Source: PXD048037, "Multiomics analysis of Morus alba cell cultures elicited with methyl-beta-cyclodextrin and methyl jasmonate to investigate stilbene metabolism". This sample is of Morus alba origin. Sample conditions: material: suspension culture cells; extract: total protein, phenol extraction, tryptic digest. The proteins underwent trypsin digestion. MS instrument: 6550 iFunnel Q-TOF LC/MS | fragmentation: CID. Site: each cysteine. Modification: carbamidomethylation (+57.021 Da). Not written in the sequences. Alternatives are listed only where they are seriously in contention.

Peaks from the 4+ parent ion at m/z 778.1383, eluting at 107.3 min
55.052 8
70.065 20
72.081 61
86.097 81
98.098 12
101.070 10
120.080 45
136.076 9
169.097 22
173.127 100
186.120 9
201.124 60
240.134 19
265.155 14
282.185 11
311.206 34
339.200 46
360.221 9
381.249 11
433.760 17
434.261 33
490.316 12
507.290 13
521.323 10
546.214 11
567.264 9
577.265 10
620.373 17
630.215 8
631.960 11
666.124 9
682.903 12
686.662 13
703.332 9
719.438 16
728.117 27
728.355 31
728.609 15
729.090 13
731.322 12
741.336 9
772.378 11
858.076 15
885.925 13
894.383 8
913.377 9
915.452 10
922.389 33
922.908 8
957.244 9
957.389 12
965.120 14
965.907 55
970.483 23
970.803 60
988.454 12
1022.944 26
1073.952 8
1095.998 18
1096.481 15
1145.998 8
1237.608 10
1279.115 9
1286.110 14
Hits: none found
Observed mass: 3108.524 Da